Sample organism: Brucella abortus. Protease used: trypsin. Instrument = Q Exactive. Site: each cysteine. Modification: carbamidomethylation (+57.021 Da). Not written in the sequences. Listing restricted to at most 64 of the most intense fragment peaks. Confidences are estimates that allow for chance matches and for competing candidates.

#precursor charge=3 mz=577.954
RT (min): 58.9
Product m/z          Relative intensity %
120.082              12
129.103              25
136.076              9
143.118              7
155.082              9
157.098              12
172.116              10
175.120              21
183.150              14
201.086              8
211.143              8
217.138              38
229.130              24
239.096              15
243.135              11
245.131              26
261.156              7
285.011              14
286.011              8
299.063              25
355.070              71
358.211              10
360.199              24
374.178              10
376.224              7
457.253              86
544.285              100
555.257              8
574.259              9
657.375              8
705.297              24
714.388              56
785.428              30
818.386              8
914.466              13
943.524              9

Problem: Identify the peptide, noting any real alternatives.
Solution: MLEAEMLEAGISPGAGR (99%)

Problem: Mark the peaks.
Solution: y(1) at 175.12, y(4) at 360.20, y(5) at 457.25, y(5)^2 at 229.13, y(6) at 544.29, y(7) at 657.38, y(8) at 714.39, y(9) at 785.43, y(10) at 914.47, b(2) at 245.13, b(3) at 374.18, b(5) at 574.26, b(6) at 705.30, b(7) at 818.39, a(2) at 217.14, int(PG) at 155.08, int(EA) at 201.09, int(LE) at 243.14

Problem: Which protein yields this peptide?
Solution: ATP phosphoribosyltransferase regulatory subunit (hisZ, Q579Q7), residues 212 to 228.

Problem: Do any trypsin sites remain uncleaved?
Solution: No missed cleavages.

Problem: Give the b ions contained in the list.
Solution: b2, b3, b5, b6 and b7.

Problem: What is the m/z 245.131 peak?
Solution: m/z 245.131 is assigned as b(2), that is, the first 2 residues (ML), charge 1+.